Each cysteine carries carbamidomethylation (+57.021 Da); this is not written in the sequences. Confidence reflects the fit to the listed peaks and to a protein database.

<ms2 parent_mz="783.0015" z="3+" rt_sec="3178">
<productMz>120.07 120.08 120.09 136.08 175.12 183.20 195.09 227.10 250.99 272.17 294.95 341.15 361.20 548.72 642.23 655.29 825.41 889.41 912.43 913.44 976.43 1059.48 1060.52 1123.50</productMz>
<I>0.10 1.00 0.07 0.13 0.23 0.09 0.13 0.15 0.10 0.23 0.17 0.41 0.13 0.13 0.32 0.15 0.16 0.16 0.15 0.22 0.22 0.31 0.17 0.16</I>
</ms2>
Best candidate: GHSACEPENLEFSSFM[Oxidation]FWR
P(correct): 0.90
Elemental formula: C104H143N27O32S2 | Bond coverage: 8 of 18 | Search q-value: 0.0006 | Protein: RNA-binding protein NOB1 (NOB1, Q9ULX3) | Species: Homo sapiens | Observed mass: 2345.983 Da | Order taken from the database: G1-H2, S3-E6, P7-E11, S14-F15, M16-F17
Fragment ions:
120.08 → imm. F
175.12 → y1
195.09 → b2
227.10 → EP internal
341.15 → PEN internal
361.20 → y2
642.23 → b6
655.29 → y4
825.41 → y6-CH4SO
889.41 → y6
912.43 → y7-CH4SO
976.43 → y7
1123.50 → y8

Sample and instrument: Species: Homo sapiens. The digest was prepared with trypsin. These are HCD spectra acquired on Q Exactive.